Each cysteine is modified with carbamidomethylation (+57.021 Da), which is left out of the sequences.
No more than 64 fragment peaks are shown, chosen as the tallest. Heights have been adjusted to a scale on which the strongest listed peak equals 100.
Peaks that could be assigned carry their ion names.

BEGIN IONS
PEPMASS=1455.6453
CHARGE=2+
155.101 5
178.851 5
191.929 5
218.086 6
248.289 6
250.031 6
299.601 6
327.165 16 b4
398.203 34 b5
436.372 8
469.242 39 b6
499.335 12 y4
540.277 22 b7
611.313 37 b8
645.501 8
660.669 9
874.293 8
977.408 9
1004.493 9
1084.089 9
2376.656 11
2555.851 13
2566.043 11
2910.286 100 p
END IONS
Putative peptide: (+42.01)-AAAAAAAAAAGDSDSWDADTFSMEDPVRK - 60%; or other - 40%
Observed mass: 2909.276 Da

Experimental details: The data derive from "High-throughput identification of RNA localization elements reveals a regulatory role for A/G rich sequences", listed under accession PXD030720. Origin (species): Mus musculus. Sample conditions: material: RNA pull-down eluate from differentiated neuronal cell lysate; extract: desthiobiotinylated RNA affinity purification. Peptides were produced with trypsin as the protease. The instrument used was Q Exactive HF. Processing: isotope clusters collapsed and converted to charge 1; other peaks left as measured.